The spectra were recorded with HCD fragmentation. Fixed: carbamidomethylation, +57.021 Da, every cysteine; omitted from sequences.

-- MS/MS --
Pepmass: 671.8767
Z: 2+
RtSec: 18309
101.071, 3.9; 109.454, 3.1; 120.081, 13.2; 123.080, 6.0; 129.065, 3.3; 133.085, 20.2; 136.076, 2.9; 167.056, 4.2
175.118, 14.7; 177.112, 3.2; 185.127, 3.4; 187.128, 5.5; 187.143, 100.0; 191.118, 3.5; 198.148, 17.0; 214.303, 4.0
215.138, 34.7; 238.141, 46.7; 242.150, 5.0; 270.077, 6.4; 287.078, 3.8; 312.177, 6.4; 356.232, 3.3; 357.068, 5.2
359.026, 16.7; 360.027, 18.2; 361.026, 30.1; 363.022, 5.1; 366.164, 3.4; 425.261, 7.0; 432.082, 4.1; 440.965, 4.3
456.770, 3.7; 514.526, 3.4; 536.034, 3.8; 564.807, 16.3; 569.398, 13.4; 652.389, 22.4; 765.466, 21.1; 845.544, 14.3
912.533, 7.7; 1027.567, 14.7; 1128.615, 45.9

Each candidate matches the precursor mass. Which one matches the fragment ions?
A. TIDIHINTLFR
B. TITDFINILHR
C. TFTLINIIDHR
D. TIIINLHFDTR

B, sequence TITDFINILHR.

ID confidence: very high
Assignments: y1 (175.118) | y2 (312.177) | y3 (425.261) | y5 (652.389) | y6 (765.466) | y7 (912.533) | y7^2 (456.770) | y8 (1027.567) | y9 (1128.615) | y9^2 (564.807) | b2 (215.138) | a2 (187.143) | imm F (120.081)